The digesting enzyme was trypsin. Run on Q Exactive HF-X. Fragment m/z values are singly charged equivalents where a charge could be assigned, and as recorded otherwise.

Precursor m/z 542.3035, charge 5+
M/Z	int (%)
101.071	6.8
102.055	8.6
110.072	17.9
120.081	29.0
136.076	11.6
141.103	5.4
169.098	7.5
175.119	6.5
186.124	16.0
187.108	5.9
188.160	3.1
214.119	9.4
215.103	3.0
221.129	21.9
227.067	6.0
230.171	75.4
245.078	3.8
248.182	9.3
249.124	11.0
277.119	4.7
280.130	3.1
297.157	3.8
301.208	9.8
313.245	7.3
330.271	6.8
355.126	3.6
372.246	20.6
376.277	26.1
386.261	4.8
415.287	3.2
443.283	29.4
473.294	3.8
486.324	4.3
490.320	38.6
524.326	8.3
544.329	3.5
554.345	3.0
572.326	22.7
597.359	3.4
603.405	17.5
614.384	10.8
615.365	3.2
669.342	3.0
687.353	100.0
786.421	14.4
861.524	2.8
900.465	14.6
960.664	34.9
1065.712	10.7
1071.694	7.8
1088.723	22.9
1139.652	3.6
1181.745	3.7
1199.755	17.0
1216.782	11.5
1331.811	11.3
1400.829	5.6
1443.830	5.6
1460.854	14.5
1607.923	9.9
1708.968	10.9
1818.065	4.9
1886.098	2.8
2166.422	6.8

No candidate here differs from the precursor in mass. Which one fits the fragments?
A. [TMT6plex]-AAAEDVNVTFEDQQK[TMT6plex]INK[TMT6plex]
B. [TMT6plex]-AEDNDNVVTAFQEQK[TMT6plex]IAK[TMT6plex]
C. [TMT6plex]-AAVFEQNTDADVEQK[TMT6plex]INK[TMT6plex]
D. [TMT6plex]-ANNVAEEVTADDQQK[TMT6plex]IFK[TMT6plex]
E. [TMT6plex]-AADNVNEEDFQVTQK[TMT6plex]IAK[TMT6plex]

Answer: A, [TMT6plex]-AAAEDVNVTFEDQQK[TMT6plex]INK[TMT6plex].

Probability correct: 0.99
Interpreted peaks:
  687.353 b5
  230.171 intact tag
  490.320 y2
  960.664 y4
  443.283 b3
  120.081 imm F
  376.277 y1
  1088.723 y5
  572.326 b4
  221.129 int(TF-28)
  372.246 b2
  603.405 y3
  1199.755 y6-17
  186.124 int(VN-28)
  900.465 b7
  1460.854 y8
  786.421 b6
  1216.782 y6
  1331.811 y7
  249.124 int(TF)
  1708.968 y10
  614.384 int(QQK[TMT6plex])
  1607.923 y9
  301.208 b1
  214.119 int(VN)
  102.055 imm E
  1071.694 y5-17
  101.071 imm Q
  227.067 int(ED-18)
  187.108 int(DV-28)
  1443.830 y8-17
  277.119 int(FE)
  486.324 int(QK[TMT6plex])
  245.078 int(ED)
  473.294 y2-17
  544.329 a4
  415.287 a3
  215.103 int(DV)
  669.342 b5-18